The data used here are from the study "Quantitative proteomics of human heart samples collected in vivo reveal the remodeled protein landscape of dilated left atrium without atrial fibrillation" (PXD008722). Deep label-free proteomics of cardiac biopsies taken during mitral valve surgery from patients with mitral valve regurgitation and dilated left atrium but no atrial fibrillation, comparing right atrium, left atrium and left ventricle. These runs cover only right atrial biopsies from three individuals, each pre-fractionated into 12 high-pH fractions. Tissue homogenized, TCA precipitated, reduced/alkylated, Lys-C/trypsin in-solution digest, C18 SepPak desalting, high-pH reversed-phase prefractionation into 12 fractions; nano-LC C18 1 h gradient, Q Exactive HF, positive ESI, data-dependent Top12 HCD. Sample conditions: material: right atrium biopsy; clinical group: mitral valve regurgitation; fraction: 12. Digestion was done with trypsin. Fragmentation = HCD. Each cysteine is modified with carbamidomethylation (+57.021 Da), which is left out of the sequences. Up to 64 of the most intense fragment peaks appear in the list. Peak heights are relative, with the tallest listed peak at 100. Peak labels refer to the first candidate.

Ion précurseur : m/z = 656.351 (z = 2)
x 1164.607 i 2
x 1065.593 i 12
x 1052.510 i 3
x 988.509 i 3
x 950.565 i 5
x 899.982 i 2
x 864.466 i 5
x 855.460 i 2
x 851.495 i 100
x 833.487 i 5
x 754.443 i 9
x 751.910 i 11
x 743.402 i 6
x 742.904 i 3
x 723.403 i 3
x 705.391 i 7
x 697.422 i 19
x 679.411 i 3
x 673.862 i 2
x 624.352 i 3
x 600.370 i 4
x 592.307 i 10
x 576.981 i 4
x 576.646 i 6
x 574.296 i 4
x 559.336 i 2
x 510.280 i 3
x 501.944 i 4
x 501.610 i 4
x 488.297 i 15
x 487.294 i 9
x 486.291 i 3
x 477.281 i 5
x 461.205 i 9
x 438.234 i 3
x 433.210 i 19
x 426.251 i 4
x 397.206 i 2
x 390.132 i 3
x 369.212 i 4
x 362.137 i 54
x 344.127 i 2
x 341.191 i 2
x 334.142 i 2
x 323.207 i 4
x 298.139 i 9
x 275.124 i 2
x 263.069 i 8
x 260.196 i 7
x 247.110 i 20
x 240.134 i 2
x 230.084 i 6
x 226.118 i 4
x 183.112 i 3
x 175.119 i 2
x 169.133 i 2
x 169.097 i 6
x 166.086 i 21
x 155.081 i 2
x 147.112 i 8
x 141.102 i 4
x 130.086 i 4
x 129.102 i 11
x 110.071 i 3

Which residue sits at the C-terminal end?
K, lysine.

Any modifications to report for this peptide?
Yes, specifically oxidation on M2.

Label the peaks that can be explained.
y1-18 (129.102), y1-17 (130.086), y1 (147.112), internal PG (155.081), b2-64 (183.112), b2 (247.110), y2 (260.196), internal M(ox)D (263.069), b3-64 (298.139), internal PPK (323.207), a3 (334.142), b3-18 (344.127), b3 (362.137), y7-17^2+ (369.212), b4-64 (397.206), y8^2+ (426.251), a4 (433.210), internal PPKD (438.234), b4 (461.205), internal PGPPK (477.281), y4-17 (486.291), b11-18^2+ (574.296), internal PGPPKD (592.307), y5 (600.370), prec-64^2+ (624.352), y6-18 (679.411), y6 (697.422), y7 (754.443), y8-18 (833.487), y8 (851.495), y9 (950.565), b10-64 (988.509), b10 (1052.510), y10 (1065.593)

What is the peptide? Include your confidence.
VM(ox)DVPGPPKDLK
Confidence: very high, 99%
Other candidates: none close